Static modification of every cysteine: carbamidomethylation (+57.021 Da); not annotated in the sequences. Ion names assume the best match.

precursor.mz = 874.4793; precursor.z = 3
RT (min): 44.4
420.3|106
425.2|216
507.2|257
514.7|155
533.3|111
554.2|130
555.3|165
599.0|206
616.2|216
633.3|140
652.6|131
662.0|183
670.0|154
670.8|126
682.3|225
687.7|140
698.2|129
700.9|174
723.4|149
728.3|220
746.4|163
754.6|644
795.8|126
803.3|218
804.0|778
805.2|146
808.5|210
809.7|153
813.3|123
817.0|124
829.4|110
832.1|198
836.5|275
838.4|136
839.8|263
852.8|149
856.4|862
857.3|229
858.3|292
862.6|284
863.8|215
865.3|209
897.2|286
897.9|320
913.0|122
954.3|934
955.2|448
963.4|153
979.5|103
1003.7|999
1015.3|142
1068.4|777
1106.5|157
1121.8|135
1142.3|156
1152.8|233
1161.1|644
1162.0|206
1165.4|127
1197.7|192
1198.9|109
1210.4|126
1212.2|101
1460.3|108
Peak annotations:
754.6 y13^2+
804.0 y14^2+
897.2 y16^2+
954.3 y17^2+
1003.7 y18^2+
1068.4 y19^2+
1161.1 y20^2+
616.2 b6
829.4 b8
1015.3 b10
555.3 y5-17
Matches: {"VGGSWEVNSVVTPLIREPEGNLLR": "good, 90%"}
Intensity explained: 36%; Cleavages seen: 7 of 23; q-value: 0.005; Precursor neutral mass: 2620.416 Da

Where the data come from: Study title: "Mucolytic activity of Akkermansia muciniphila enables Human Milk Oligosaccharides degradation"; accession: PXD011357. Source organism: Akkermansia muciniphila ATCC BAA-835. The study asks whether Akkermansia muciniphila can grow on human milk and degrade human milk oligosaccharides using its mucin-degrading enzymes. Label-free proteomics compared cells grown in basal medium with purified mucin (15 h) against cells grown with 10% human milk (48 h), with 4 biological replicates each and each gel lane cut into three slices. Sample conditions: strain: Muc T (ATCC BAA-835); material: cells; genotype: wild type; medium: basal medium with 0.5% purified mucin; time: 15 h. The proteins were cleaved with trypsin. Recorded with CID fragmentation (instrument: LTQ Orbitrap). Low-resolution MS/MS; allow 0.5 m/z on fragment masses.